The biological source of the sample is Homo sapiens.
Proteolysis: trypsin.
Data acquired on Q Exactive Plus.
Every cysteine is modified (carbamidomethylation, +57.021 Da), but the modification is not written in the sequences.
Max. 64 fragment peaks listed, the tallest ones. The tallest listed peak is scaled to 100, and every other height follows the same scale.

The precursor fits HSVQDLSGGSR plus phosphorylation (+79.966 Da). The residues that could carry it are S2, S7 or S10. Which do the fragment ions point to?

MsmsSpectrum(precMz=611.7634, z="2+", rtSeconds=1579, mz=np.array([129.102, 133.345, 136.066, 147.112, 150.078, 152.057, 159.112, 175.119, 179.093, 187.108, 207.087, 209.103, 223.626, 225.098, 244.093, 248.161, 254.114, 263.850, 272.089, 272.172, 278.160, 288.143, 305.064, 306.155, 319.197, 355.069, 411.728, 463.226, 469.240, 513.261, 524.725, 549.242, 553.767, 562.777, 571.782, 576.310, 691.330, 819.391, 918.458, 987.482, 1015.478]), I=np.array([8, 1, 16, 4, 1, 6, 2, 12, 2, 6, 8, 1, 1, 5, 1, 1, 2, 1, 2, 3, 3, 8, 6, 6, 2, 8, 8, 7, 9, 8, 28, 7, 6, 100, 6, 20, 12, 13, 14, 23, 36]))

The position is S2, as in HS(ph)VQDLSGGSR. S2 accounts for y6 at 576.310, y8 at 819.391 and y9 at 918.458, which S7 cannot do. y6 at 576.310, y8 at 819.391 and y9 at 918.458: consistent with S2, not with S10.

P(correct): 99%
Interpreted peaks: 175.12: y1 +R, 463.23: y5, 576.31: y6 +L, 691.33: y7 +D, 819.39: y8 +Q, 918.46: y9 +V, 305.06: b2 +HS(ph), 987.48: y10-H3PO4, 207.09: b2-H3PO4, 306.16: b3-H3PO4, 549.24: b5-H3PO4, 562.78: p-H3PO4^2+, 244.09: int(QD)